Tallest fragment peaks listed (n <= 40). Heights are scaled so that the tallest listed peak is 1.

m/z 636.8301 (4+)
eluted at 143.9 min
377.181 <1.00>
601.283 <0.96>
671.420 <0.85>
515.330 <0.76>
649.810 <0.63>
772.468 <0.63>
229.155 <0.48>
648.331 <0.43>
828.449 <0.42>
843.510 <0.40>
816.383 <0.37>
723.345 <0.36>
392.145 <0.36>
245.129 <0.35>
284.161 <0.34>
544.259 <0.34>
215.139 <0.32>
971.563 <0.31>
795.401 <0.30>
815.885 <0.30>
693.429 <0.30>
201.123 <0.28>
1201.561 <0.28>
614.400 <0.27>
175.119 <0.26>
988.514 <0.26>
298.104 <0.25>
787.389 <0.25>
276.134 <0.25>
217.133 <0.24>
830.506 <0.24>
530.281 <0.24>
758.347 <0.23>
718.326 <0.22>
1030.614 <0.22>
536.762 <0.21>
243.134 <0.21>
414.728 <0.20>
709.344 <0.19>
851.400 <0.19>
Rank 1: IESHNHPSAVEPFQGAATGVGGILR - firm
PTMs: none
Formula: C111H174N34O35
Monoisotopic mass: 2543.2881 Da
Mass error: +1.3 ppm
Matched intensity: 59%
Cleavages seen: 14 of 24
Neutral mass: 2543.291 Da
Matched peaks:
m/z 175.119: y1
m/z 215.139: a2
m/z 217.133: int(PF-28)
m/z 243.134: b2
m/z 245.129: int(PF)
m/z 276.134: int(FQ)
m/z 515.330: y5
m/z 536.762: b10^2
m/z 544.259: b15^3
m/z 601.283: b11^2
m/z 614.400: y6
m/z 649.810: b12^2
m/z 671.420: y7
m/z 718.326: b6
m/z 723.345: b13^2
m/z 772.468: y8
m/z 815.885: b15^2
m/z 816.383: b15^2 isotope
m/z 843.510: y9
m/z 851.400: b16^2
m/z 971.563: y11
m/z 1201.561: b11

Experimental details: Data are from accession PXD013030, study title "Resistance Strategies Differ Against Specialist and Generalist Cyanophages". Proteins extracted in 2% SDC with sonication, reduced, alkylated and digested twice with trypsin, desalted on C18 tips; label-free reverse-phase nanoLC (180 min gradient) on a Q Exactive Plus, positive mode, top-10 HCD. The sample: organism: Synechococcus; treatment: cyanophage infection. The peptides come from proteins digested with trypsin. Spectra were acquired by HCD fragmentation.